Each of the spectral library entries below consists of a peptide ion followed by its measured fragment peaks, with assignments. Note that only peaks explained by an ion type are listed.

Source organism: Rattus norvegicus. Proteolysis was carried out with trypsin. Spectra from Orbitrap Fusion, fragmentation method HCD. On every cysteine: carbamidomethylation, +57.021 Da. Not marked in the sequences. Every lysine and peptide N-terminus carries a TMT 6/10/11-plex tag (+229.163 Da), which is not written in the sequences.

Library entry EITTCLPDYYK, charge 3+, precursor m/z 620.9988
{136.075, 27%} [imm Y]
{185.092, 19%} [int. PD-CO]
{213.087, 36%} [int. PD]
{230.170, 100%} [whole tag]
{359.213, 33%} [b1]
{376.276, 95%} [y1]
{472.297, 44%} [b2]
{539.339, 49%} [y2]
{573.345, 32%} [b3]
{656.381, 27%} [b4-H2O]
{674.392, 29%} [b4]
{702.402, 47%} [y3]
{806.428, 32%} [a5]
{817.429, 28%} [y4]
{834.423, 40%} [b5]
{914.482, 44%} [y5]
Conf.: very strong

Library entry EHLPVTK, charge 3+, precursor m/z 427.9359
{169.134, 34%} [int. PV-CO]
{197.128, 5%} [int. PV]
{230.170, 38%} [whole tag]
{248.640, 8%} [b2++]
{305.182, 2%} [b3++]
{331.218, 21%} [a1]
{337.226, 2%} [y4++]
{359.213, 79%} [b1]
{376.276, 24%} [y1]
{459.313, 3%} [y2-H2O]
{468.277, 42%} [a2]
{477.324, 84%} [y2]
{496.272, 100%} [b2]
{558.382, 4%} [y3-H2O]
{576.392, 30%} [y3]
{581.361, 10%} [a3]
{609.356, 18%} [b3]
{673.445, 20%} [y4]
Conf.: very strong

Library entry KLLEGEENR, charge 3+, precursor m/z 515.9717
{175.119, 41%} [y1]
{230.170, 100%} [whole tag]
{272.135, 14%} [y2-NH3]
{289.162, 43%} [y2]
{294.218, 23%} [b1++]
{350.760, 21%} [b2++]
{407.302, 19%} [b3++]
{471.823, 27%} [b4++]
{500.334, 23%} [b5++]
{564.856, 40%} [b6++]
{604.269, 25%} [y5]
{629.377, 25%} [b7++]
{733.311, 15%} [y6]
{846.395, 13%} [y7]
{959.478, 15%} [y8]
Conf.: very strong

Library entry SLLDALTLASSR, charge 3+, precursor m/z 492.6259
{158.092, 6%} [y1-NH3]
{175.119, 13%} [y1]
{187.144, 15%} [int. LT-CO]
{215.139, 4%} [int. LT]
{230.170, 25%} [whole tag]
{245.124, 6%} [y2-NH3]
{262.151, 3%} [y2]
{289.207, 4%} [a1]
{317.202, 17%} [b1]
{332.156, 6%} [y3-NH3]
{349.183, 13%} [y3]
{402.292, 9%} [a2]
{403.193, 4%} [y4-NH3]
{412.276, 4%} [b2-H2O]
{420.220, 42%} [y4]
{430.287, 43%} [b2]
{515.375, 4%} [a3]
{533.304, 28%} [y5]
{543.371, 23%} [b3]
{634.352, 32%} [y6]
{658.398, 100%} [b4]
{701.440, 5%} [a5]
{729.435, 46%} [b5]
{842.518, 8%} [b6]
{925.556, 7%} [b7-H2O]
Conf.: very strong

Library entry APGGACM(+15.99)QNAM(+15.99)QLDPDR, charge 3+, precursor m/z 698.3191
{133.043, 6%} [imm C(cam)]
{158.092, 5%} [y1-NH3]
{175.119, 43%} [y1]
{212.103, 8%} [int. PGG]
{213.087, 3%} [int. DP]
{230.170, 25%} [whole tag]
{273.119, 6%} [y2-NH3]
{273.212, 12%} [a1]
{276.101, 4%} [int. M(+15.99)Q]
{283.140, 4%} [int. PGGA]
{301.207, 35%} [b1]
{370.172, 14%} [y3-NH3]
{387.199, 100%} [y3]
{443.170, 3%} [int. PGGAC]
{455.281, 8%} [b3]
{484.308, 3%} [a4]
{485.199, 4%} [y4-NH3]
{502.225, 5%} [y4]
{512.303, 34%} [b4]
{555.345, 20%} [a5]
{583.340, 37%} [b5]
{615.309, 4%} [y5]
{715.376, 8%} [a6]
{743.370, 21%} [b6]
{826.405, 7%} [y7-CH4SO]
{890.404, 4%} [b7]
{897.440, 6%} [y8-CH4SO]
{1011.483, 5%} [y9-CH4SO]
Conf.: very strong